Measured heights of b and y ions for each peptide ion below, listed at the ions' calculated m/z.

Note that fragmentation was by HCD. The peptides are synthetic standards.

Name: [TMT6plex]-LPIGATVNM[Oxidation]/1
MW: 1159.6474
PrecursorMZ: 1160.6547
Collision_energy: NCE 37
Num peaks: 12
166.05 20 y1
280.10 90 y2
343.25 999 b1
379.16 10 y3
440.31 190 b2
553.39 220 b3
610.41 270 b4
681.45 290 b5
782.50 310 b6
818.41 20 y8
881.57 120 b7
995.61 60 b8

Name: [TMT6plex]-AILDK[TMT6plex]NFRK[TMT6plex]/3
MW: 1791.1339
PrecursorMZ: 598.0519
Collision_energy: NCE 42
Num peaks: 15
301.21 529 b1
376.28 999 y1
397.25 150 y4++
414.29 330 b2
527.38 160 b3
557.36 90 b6++
575.88 759 y5++
630.89 100 b7++
633.39 90 y6++
642.40 619 b4
689.93 160 y7++
708.94 120 b8++
746.47 140 y8++
793.49 110 y4
1260.77 50 b7

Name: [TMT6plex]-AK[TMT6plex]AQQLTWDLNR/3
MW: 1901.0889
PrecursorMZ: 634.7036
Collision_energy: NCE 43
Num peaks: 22
175.12 689 y1
289.16 100 y2
301.21 200 b1
329.74 160 b2++
365.25 180 b3++
402.25 999 y3
429.28 500 b4++
493.31 609 b5++
517.27 120 y4
549.86 230 b6++
600.38 140 b7++
658.47 50 b2
703.35 80 y5
750.93 120 b9++
801.45 20 y11++
804.40 130 y6
857.56 40 b4
917.48 60 y7
985.62 30 b5
1045.54 40 y8
1173.60 20 y9
1244.64 30 y10

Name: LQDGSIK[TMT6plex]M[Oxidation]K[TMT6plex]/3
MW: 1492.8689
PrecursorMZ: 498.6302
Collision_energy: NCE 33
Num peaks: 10
242.15 160 b2
357.18 30 b3
376.28 150 y1
440.79 140 y3++
497.33 60 y4++
523.31 40 y2
540.85 60 y5++
569.36 260 y6++
626.87 999 y7++
690.90 80 y8++

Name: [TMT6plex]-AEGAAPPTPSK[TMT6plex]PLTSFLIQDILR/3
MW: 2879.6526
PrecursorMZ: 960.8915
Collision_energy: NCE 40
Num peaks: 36
175.12 260 y1
288.20 50 y2
301.21 180 b1
401.29 360 y3
430.25 180 b2
487.27 270 b3
516.31 40 y4
558.31 769 b4
629.35 999 b5
644.37 60 y5
726.40 60 b6
733.42 120 b11++
757.46 50 y6
838.49 50 b13++
870.54 60 y7
887.05 30 y13++
889.02 20 b14++
924.50 70 b8
930.56 20 y14++
932.53 40 b15++
979.09 200 y15++
1006.07 30 b16++
1017.61 60 y8
1029.61 20 y16++
1062.61 40 b17++
1078.14 50 y17++
1104.64 130 y9
1126.66 250 y18++
1162.18 20 y19++
1205.69 120 y10
1240.69 20 b20++
1290.73 20 y22++
1318.77 30 y11
1415.83 599 y12
1860.12 20 y14
1957.17 60 y15

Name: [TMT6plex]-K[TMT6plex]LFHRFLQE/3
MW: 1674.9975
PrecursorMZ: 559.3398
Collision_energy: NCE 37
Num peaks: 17
148.06 560 y1
276.12 219 y2
294.22 926 b1++
350.76 585 b2++
415.22 73 y6++
424.29 536 b3++
492.82 999 b4++
570.87 292 b5++
587.43 195 b1
644.41 97 b6++
700.95 463 b7++
764.98 97 b8++
829.43 439 y6
847.58 97 b3
976.50 341 y7
984.64 97 b4
1089.58 366 y8

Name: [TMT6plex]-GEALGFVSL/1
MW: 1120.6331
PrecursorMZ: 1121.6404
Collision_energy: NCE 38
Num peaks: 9
219.13 20 y2
287.19 160 b1
416.23 899 b2
487.27 999 b3
600.36 529 b4
657.38 999 b5
804.45 509 b6
903.51 120 b7
990.55 40 b8

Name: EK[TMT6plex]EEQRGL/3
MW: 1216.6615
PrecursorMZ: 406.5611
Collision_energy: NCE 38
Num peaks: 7
132.10 200 y1
345.22 519 y3
473.28 999 y4
487.31 450 b2
602.33 400 y5
616.35 240 b3
731.37 649 y6

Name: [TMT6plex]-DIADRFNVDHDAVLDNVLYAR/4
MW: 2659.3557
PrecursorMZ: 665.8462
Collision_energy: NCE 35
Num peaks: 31
175.12 100 y1
246.16 20 y2
345.20 40 b1
409.22 90 y3
458.28 20 b2
462.58 40 y12+++
471.58 160 b10+++
500.92 30 y13+++
509.92 999 b11+++
522.30 210 y4
529.32 20 b3
531.28 30 b7++
533.60 350 b12+++
566.62 40 b13+++
580.82 50 b8++
621.37 70 y5
638.33 589 b9++
642.66 60 b15+++
644.35 60 b4
706.86 50 b10++
713.69 10 b17+++
735.41 190 y6
764.37 190 b11++
799.89 160 b12++
849.43 90 b13++
850.44 320 y7
947.51 20 b6
963.53 280 y8
1020.50 20 b16++
1062.59 90 y9
1133.63 50 y10

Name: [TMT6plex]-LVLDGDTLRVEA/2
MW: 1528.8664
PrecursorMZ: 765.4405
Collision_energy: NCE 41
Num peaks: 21
219.10 20 y2
318.17 20 y3
343.25 999 b1
442.32 579 b2
474.27 60 y4
555.41 250 b3
587.35 90 y5
606.86 160 b9++
656.40 20 b10++
670.43 460 b4
688.40 809 y6
720.92 50 b11++
727.46 90 b5
803.43 20 y7
842.48 460 b6
860.45 799 y8
943.53 200 b7
975.47 110 y9
1056.61 50 b8
1088.56 120 y10
1187.63 120 y11

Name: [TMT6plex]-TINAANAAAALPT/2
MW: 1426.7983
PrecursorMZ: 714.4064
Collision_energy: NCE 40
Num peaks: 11
217.12 999 y2
330.20 33 y3
331.22 98 b1
444.30 115 b2
558.34 262 b3
629.38 606 b4
814.46 393 b6
885.50 229 b7
956.54 213 b8
1027.57 197 b9
1098.61 98 b10

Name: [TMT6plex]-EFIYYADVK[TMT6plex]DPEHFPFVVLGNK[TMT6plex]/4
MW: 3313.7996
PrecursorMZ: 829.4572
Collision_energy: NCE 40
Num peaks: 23
359.21 270 b1
376.28 559 y1
490.32 230 y2
506.28 370 b2
547.34 999 y3
619.37 410 b3
660.42 699 y4
689.36 130 b13+++
758.43 110 y11++
759.49 390 y5
782.43 430 b4
794.44 160 b9++
851.96 899 b10++
858.56 140 y6
900.48 50 b11++
945.49 150 b5
965.01 519 b12++
1005.63 70 y7
1016.53 80 b6
1033.54 70 b13++
1102.68 190 y8
1131.56 240 b7
1230.62 50 b8

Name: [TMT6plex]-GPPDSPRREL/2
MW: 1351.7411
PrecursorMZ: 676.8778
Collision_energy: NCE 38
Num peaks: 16
287.19 220 b1
379.22 50 y6++
384.24 40 b2
417.25 120 y3
468.76 20 b7++
533.79 110 y9++
546.81 350 b8++
573.35 10 y4
596.32 999 b4
611.33 160 b9++
670.40 50 y5
683.36 80 b5
757.43 460 y6
936.51 30 b7
969.51 20 y8
1066.56 30 y9

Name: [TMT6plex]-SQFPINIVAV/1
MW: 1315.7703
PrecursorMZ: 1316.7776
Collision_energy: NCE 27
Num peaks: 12
317.20 30 b1
445.26 180 b2
592.33 939 b3
689.38 60 b4
725.46 150 y7
802.47 410 b5
872.52 100 y8
916.51 589 b6
1000.58 20 y9
1029.59 979 b7
1128.66 999 b8
1199.70 549 b9